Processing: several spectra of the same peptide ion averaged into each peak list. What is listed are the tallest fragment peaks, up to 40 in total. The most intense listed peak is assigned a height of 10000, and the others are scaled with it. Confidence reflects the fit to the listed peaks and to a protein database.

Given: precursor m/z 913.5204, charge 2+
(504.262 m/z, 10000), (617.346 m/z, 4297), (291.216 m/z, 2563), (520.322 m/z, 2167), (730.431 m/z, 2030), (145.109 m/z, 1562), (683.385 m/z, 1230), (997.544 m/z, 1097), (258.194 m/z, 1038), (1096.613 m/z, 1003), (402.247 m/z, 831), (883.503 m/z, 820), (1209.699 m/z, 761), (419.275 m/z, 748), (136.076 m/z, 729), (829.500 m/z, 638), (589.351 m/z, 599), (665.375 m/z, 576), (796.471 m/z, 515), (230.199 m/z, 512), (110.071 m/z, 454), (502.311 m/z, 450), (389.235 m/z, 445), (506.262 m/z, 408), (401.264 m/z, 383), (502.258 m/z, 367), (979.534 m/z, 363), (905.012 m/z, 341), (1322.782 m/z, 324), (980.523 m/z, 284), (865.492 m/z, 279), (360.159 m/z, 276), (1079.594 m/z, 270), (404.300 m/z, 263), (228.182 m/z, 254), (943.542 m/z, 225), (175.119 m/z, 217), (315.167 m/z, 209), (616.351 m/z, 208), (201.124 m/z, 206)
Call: (itraq4)-LMDIIVNSLYTQK(itraq4)
Match confidence: almost certain, 99%
Explained intensity: 96%
Cleavages seen: 12 of 12
Residues the ladder does not order: none
Assignments: immonium Y = 136.076; intact tag = 145.109; SL internal = 201.124; a1+ = 230.199; b1+ = 258.194; y1+ = 291.216; NSL internal = 315.167; MDI internal = 360.159; b2+ = 389.235; y2-H2O+ = 401.264; y2-NH3+ = 402.247; y2+ = 419.275; y3-H2O+ = 502.311; b3+ = 504.262; LYTQ internal = 506.262; y3+ = 520.322; a4+ = 589.351; b4+ = 617.346; y4-H2O+ = 665.375; y4+ = 683.385; b5+ = 730.431; y5+ = 796.471; b6+ = 829.500; y6-H2O+ = 865.492; y6+ = 883.503; p-NH3++ = 905.012; b7+ = 943.542; y7-H2O+ = 979.534; y7-NH3+ = 980.523; y7+ = 997.544; y8-NH3+ = 1079.594; y8+ = 1096.613; y9+ = 1209.699; y10+ = 1322.782

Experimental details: The sample originates from Plasmodium falciparum. The fragmentation method was HCD.